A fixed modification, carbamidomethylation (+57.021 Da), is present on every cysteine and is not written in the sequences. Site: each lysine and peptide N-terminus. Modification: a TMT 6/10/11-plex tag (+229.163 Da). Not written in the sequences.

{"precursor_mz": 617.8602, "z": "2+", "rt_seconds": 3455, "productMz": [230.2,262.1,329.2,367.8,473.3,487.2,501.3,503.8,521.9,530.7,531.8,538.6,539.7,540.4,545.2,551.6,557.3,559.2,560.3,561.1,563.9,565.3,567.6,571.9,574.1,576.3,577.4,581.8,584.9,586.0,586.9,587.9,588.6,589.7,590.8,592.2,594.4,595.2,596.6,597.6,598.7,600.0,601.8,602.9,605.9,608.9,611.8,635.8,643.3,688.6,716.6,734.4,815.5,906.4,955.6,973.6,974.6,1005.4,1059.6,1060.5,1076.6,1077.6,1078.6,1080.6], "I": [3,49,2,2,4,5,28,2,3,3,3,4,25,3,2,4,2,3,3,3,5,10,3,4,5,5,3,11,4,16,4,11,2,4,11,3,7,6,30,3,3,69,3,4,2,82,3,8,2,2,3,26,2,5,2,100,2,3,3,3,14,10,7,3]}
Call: VGDKDSR (75%)
Observed mass: 1233.706 Da
Interpreted peaks: {"262.1": "y2 +SR", "734.4": "y4 +KD", "906.4": "y6 +GD", "329.2": "b1 +V", "501.3": "b3 +GD", "973.6": "b5 +KD", "955.6": "b5-H2O", "473.3": "a3", "608.9": "precursor-H2O(2+)", "974.6": "b5 iso1"}

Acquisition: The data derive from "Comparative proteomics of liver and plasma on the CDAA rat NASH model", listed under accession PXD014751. Species of origin: Rattus norvegicus. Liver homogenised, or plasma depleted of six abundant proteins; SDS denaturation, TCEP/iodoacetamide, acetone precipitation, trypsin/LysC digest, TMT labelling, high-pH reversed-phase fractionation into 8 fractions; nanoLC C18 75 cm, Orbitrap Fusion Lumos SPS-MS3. Sample details: strain: Han Wistar (RjHan:WI); time: 12 weeks on diet; diet: CDAA and CSAA animals mixed in one TMT plex. The proteins had been digested by trypsin. MS instrument: Orbitrap Fusion Lumos | fragmentation: CID. Fragment tolerance: 0.5 m/z.